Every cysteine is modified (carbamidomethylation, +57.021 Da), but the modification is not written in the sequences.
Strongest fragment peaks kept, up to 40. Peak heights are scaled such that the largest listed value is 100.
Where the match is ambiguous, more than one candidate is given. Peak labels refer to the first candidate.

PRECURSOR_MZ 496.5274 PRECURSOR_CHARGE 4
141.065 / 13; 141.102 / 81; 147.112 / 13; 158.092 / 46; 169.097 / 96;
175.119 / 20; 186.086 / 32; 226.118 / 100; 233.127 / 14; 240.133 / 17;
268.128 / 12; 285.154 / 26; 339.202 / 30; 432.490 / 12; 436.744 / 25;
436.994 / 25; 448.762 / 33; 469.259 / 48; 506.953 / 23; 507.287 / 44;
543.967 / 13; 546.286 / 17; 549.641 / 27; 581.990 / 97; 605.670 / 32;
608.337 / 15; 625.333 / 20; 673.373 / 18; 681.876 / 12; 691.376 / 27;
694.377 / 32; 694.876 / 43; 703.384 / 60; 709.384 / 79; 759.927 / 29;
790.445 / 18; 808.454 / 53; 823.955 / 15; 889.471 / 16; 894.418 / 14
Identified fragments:
141.102: a2
158.092: y1-NH3
169.097: b2
175.119: y1
226.118: internal PQ
240.133: b3
339.202: internal PQL
436.744: y15++++
436.994: y15++++ isotope
448.762: y7++
469.259: y12+++
506.953: y13+++
507.287: internal PAPQL
546.286: y9-NH3++
549.641: y14+++
581.990: y15+++
605.670: y16+++
694.377: y12-H2O++
694.876: y12-NH3++
703.384: y12++
759.927: y13++
823.955: y14++
Candidate: APAPQLPSIPDRSPRPQR 90%
Chemical formula: C86H143N29O25
Calculated monoisotopic mass: 1982.0810 Da
Precursor mass error: -0.3 ppm
Bonds covered: 7 of 17
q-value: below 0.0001
Precursor neutral mass: 1982.080 Da

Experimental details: The study's record names Macaca mulatta and Rattus norvegicus. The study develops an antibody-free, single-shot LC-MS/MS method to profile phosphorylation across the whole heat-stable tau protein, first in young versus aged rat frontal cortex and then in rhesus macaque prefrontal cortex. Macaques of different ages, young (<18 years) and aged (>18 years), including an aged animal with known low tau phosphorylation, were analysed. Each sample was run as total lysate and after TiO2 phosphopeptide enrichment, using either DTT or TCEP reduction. Recorded for this sample: material: dorsolateral prefrontal cortex; time: 15.5 years of age; age group: young; extract: heat-stable fraction, total lysate (unenriched). The sample was digested using trypsin. The peptides were measured on Q Exactive.